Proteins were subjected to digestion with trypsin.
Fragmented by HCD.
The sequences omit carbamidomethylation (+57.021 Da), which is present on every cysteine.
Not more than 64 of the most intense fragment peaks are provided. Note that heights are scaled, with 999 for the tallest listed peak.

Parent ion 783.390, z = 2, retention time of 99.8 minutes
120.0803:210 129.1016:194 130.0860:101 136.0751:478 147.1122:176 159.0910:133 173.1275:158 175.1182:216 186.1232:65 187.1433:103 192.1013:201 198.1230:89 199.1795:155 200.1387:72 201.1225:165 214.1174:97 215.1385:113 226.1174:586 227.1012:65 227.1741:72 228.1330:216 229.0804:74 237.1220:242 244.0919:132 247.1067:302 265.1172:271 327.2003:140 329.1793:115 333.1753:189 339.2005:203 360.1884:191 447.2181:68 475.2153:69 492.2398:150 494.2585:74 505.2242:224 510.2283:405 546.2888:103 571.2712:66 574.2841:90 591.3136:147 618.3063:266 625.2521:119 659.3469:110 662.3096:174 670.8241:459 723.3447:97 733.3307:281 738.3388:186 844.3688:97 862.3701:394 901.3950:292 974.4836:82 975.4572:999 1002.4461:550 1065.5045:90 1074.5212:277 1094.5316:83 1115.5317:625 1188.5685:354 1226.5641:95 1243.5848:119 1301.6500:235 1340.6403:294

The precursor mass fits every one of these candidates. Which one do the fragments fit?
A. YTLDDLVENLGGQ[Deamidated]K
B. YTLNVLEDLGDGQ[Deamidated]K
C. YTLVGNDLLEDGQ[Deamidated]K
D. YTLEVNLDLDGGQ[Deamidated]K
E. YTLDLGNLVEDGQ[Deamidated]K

YTLNVLEDLGDGQ[Deamidated]K, choice B.

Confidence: high, 90%
Peak labels:
| m/z | ion |
|---|---|
| 129.1016 | y(1)-H2O |
| 130.0860 | y(1)-NH3 |
| 136.0751 | Y immonium |
| 147.1122 | y(1) |
| 186.1232 | internal NV-CO |
| 187.1433 | internal TL-CO |
| 200.1387 | internal LN-CO |
| 214.1174 | internal NV |
| 215.1385 | internal TL |
| 228.1330 | internal LN |
| 237.1220 | a(2) |
| 247.1067 | b(2)-H2O |
| 265.1172 | b(2) |
| 327.2003 | internal LNV |
| 329.1793 | internal TLN |
| 333.1753 | y(3) |
| 360.1884 | b(3)-H2O |
| 475.2153 | b(4)-NH3 |
| 492.2398 | b(4) |
| 505.2242 | y(5) |
| 574.2841 | b(5)-NH3 |
| 591.3136 | b(5) |
| 618.3063 | y(6) |
| 733.3307 | y(7) |
| 844.3688 | y(8)-H2O |
| 862.3701 | y(8) |
| 975.4572 | y(9) |
| 1074.5212 | y(10) |
| 1188.5685 | y(11) |
| 1301.6500 | y(12) |